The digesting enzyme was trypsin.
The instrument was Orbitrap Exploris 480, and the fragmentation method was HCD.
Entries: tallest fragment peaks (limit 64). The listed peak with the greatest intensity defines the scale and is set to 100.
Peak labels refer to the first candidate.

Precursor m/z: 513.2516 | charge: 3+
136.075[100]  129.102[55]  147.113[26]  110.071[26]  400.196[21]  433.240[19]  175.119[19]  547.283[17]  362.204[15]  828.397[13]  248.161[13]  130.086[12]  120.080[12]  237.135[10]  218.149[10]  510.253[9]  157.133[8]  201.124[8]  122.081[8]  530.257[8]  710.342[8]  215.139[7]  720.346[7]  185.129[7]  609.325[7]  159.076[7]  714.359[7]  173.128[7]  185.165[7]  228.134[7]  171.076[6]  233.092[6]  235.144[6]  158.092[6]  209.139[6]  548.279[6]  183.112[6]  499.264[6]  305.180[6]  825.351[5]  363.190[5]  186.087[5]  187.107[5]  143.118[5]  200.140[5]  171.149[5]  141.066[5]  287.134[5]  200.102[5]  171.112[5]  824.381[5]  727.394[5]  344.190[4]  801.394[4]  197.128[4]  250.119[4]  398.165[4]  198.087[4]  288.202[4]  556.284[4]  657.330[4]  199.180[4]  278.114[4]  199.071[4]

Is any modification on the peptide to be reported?
Nope.

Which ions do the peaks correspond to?
147.113: y1; 218.149: y2; 305.180: y3; 362.204: y4; 433.240: y5; 547.283: y6; 710.342: y7; 824.381: y8; 400.196: b3; 499.264: b4; 556.284: b5; 657.330: b6; 714.359: b7; 828.397: b8; 129.102: y1-H2O; 130.086: y1-NH3; 200.140: y2-H2O; 201.124: y2-NH3; 344.190: y4-H2O; 530.257: y6-NH3; 235.144: a2; 141.066: GT-H2O internal; 158.092: NA-CO internal; 159.076: GT internal; 186.087: NA internal; 209.139: VH-CO internal; 237.135: VH internal; 250.119: NY-CO internal; 278.114: NY internal; 287.134: AGSA internal; 110.071: imm H; 136.075: imm Y

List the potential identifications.
1. YVHVGTGNYNAGSAK (confident, 99%)

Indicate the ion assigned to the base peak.
At m/z 136.075: imm Y, corresponding to the immonium ion of tyrosine.